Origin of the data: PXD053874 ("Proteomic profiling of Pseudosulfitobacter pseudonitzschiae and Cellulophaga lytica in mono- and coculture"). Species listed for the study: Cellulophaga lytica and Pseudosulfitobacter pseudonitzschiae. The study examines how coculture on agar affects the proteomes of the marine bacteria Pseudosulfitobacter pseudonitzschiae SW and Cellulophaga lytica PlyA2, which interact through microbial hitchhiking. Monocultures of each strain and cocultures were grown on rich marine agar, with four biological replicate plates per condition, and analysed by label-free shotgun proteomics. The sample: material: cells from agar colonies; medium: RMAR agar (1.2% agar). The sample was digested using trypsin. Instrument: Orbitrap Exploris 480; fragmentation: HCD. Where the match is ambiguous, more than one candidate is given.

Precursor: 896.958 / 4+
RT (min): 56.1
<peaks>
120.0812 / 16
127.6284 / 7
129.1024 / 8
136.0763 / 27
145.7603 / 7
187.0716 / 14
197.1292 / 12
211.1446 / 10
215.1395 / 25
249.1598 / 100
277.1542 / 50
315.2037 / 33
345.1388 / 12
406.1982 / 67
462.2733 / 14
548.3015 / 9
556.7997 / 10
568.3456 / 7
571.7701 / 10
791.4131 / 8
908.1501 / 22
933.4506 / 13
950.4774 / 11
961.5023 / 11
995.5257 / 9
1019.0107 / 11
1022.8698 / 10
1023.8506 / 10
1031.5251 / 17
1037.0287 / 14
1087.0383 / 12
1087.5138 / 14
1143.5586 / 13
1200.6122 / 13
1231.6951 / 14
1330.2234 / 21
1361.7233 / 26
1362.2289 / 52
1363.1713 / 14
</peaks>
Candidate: YIEIGEGTPLIILHGLM(ox)GGLSNFQGVMEHFPAK
Confidence in the match: 45%
Also possible: YIEIGEGTPLIILHGLMGGLSNFQGVM(ox)EHFPAK (confidence 40%)
Same sequence; the site is what is uncertain.
Organism: Cellulophaga lytica
Labelled peaks, taking the likeliest candidate: 249.16 (a2), 406.20 (b3), 1362.23 (y25++ isotope), 277.15 (b2), 315.20 (y3), 136.08 (immonium Y), 1361.72 (y25++), 908.15 (y25+++), 120.08 (immonium F), 187.07 (int. GE), 462.27 (y4), 1143.56 (y10), 933.45 (y17++), 1087.04 (y20++), 211.14 (int. PL), 1022.87 (y29+++), 129.10 (y1-H2O)